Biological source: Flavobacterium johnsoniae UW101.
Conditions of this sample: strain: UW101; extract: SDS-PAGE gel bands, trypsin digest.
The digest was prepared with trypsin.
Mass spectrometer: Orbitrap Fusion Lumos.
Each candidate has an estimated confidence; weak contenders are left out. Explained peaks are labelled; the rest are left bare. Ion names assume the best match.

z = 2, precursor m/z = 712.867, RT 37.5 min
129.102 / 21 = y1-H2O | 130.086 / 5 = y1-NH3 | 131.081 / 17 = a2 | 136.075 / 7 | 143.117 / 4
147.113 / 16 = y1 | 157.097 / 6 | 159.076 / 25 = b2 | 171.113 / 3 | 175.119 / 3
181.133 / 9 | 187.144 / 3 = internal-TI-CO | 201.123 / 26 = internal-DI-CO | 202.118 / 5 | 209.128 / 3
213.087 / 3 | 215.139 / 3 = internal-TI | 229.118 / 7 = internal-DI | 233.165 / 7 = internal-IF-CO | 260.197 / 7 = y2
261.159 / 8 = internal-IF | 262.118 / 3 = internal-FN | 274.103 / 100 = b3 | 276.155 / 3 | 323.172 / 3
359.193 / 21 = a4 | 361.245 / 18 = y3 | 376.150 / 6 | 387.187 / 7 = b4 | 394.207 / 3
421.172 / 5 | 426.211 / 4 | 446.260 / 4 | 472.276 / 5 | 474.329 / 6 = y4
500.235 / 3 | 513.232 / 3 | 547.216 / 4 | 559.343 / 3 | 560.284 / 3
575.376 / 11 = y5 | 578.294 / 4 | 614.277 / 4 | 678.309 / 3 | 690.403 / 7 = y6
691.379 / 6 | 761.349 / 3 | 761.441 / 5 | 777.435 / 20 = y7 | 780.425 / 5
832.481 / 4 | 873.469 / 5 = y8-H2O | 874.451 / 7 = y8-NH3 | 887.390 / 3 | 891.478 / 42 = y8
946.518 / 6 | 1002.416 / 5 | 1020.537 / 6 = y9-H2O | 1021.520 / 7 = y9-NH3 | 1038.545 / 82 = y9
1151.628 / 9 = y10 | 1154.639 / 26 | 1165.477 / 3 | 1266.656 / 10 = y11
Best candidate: SADIFNSDTITLK
Reliability: 0.99
Modifications: none
Calculated monoisotopic mass: 1423.7195 Da
Cleavages seen: 11 of 12
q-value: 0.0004
Organism: Flavobacterium johnsoniae
Termini: one end was not made by the enzyme
Order not shown by the fragments: S1-A2